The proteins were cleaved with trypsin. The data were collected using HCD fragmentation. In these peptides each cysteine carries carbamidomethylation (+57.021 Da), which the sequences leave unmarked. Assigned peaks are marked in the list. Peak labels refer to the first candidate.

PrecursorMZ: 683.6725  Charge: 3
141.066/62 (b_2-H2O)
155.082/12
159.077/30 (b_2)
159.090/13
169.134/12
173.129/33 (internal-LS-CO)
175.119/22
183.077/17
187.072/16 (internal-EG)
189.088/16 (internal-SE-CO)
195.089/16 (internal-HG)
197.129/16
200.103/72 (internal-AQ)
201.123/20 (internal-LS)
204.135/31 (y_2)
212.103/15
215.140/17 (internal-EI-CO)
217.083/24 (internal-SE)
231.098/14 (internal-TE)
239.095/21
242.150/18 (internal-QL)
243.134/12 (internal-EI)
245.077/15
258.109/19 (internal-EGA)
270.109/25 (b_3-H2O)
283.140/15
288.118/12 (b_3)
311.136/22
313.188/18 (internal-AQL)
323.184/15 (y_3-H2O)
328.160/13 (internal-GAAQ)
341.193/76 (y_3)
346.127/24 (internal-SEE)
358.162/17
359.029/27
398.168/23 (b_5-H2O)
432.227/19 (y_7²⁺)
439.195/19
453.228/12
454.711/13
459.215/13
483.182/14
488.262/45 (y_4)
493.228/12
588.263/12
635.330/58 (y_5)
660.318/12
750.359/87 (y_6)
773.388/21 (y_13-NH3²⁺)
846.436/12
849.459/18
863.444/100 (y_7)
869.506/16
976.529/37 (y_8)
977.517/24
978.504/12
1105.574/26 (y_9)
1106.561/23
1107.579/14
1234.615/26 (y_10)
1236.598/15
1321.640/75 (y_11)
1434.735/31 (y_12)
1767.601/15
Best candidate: GTEGAAQLSEEILDFFHGK, near certain
Calculated monoisotopic mass: 2047.9851 Da; Matched intensity: 70%; Cleavages seen: 13 of 18; Neutral mass: 2047.996 Da; Residues whose order the peaks leave open: G1-T2, G4-Q7, G18-K19